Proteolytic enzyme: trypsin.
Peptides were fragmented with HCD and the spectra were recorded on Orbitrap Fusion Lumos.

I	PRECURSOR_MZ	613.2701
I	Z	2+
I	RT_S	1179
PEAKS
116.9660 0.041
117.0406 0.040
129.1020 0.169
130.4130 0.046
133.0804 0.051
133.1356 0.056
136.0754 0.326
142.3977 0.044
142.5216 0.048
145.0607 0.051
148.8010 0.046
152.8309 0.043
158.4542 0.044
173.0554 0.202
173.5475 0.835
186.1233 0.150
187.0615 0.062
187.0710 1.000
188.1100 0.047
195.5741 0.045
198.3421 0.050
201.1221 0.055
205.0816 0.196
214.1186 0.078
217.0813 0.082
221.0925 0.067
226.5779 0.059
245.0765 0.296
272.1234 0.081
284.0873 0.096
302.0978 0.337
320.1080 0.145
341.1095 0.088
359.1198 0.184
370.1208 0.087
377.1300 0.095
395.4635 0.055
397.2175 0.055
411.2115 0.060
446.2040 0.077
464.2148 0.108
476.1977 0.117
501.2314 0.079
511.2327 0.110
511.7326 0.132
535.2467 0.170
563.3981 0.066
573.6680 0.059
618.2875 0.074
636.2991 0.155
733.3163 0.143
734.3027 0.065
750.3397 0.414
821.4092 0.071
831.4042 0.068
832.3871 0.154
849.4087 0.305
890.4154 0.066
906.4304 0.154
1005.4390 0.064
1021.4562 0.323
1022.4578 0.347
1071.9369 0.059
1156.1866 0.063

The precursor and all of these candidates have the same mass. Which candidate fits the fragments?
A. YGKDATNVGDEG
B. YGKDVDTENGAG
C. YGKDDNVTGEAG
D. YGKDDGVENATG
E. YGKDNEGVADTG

It's A: YGKDATNVGDEG.

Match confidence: 99%
Ions assigned:
| m/z | ion |
|---|---|
| 187.0710 | y2-18 |
| 750.3397 | b7 |
| 1022.4578 | b10 M+1 |
| 302.0978 | y3-18 |
| 136.0754 | immonium Y |
| 1021.4562 | b10 |
| 849.4087 | b8 |
| 245.0765 | DE internal |
| 173.0554 | GD internal |
| 205.0816 | y2 |
| 359.1198 | y4-18 |
| 535.2467 | b5 |
| 636.2991 | b6 |
| 832.3871 | b8-17 |
| 906.4304 | b9 |
| 186.1233 | GK internal |
| 320.1080 | y3 |
| 733.3163 | b7-17 |
| 511.7326 | b10^2 M+1 |
| 476.1977 | y5 |
| 511.2327 | b10^2 |
| 464.2148 | b4 |
| 377.1300 | y4 |
| 217.0813 | DE-28 internal |
| 272.1234 | VGD internal |
| 214.1186 | NV internal |
| 446.2040 | b4-18 |
| 618.2875 | b6-18 |
| 821.4092 | a8 |
| 831.4042 | b8-18 |
| 221.0925 | b2 |
| 1005.4390 | y10 |
| 145.0607 | GD-28 internal |